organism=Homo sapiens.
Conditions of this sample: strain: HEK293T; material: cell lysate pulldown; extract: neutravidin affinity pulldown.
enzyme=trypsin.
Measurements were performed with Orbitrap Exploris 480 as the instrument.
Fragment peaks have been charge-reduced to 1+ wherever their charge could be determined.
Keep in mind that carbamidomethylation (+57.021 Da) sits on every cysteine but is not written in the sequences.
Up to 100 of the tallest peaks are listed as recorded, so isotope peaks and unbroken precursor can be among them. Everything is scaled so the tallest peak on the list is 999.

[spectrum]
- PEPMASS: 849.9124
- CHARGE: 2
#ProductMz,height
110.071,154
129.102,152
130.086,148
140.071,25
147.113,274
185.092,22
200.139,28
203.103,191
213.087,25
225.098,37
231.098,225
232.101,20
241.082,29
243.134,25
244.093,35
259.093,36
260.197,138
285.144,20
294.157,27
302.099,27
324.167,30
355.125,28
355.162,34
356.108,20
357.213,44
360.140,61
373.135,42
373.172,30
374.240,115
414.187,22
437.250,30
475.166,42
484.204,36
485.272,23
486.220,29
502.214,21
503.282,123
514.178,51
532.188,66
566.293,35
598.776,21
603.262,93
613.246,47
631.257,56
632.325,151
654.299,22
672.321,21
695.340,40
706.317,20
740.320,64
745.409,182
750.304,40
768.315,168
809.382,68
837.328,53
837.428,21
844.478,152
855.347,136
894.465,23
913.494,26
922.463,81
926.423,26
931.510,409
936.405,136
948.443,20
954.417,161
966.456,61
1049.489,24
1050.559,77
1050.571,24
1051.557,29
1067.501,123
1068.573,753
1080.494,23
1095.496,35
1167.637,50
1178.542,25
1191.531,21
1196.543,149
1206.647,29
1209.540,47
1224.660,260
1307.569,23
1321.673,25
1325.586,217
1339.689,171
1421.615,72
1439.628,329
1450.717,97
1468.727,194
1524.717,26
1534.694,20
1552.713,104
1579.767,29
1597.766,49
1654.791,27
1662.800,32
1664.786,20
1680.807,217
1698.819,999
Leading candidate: TEEDGVHSVIEENIK
Probability correct: 99%
Also possible: n/a
Modified residues: none; Calculated monoisotopic mass: 1697.8108 Da; Precursor mass error: -0.3 ppm; Protein match: Acetyl-CoA carboxylase 1 (ACACA, Q13085); Cleavage: one end was not made by the enzyme; Order not shown by the fragments: none
Matched peaks:
  110.071 H immonium
  129.102 y(1)-H2O
  130.086 y(1)-NH3
  147.113 y(1)
  203.103 a(2)
  213.087 b(2)-H2O
  225.098 internal-HS
  231.098 b(2)
  232.101 b(2) M+1
  241.082 internal-EE-H2O
  243.134 internal-IE
  244.093 internal-EN
  259.093 internal-EE
  260.197 y(2)
  294.157 internal-GVH
  302.099 internal-EDG
  324.167 internal-VHS
  355.125 internal-EEN-H2O
  357.213 y(3)-NH3
  360.140 b(3)
  373.135 internal-EEN
  374.240 y(3)
  437.250 internal-HSVI
  475.166 b(4)
  485.272 y(4)-H2O
  486.220 internal-IEEN
  503.282 y(4)
  514.178 b(5)-H2O
  532.188 b(5)
  598.776 b(11)^2+
  603.262 a(6)
  613.246 b(6)-H2O
  631.257 b(6)
  632.325 y(5)
  740.320 a(7)
  745.409 y(6)
  750.304 b(7)-H2O
  768.315 b(7)
  844.478 y(7)
  855.347 b(8)
  913.494 y(8)-H2O
  926.423 a(9)
  931.510 y(8)
  936.405 b(9)-H2O
  954.417 b(9)
  1049.489 b(10)-H2O
  1050.559 y(9)-H2O
  1051.557 y(9)-H2O M+1
  1067.501 b(10)
  1068.573 y(9)
  1167.637 y(10)
  1178.542 b(11)-H2O
  1196.543 b(11)
  1206.647 y(11)-H2O
  1224.660 y(11)
  1307.569 b(12)-H2O
  1321.673 y(12)-H2O
  1325.586 b(12)
  1339.689 y(12)
  1421.615 b(13)-H2O
  1439.628 b(13)
  1450.717 y(13)-H2O
  1468.727 y(13)
  1524.717 a(14)
  1534.694 b(14)-H2O
  1552.713 b(14)
  1579.767 y(14)-H2O
  1597.766 y(14)
  1698.819 p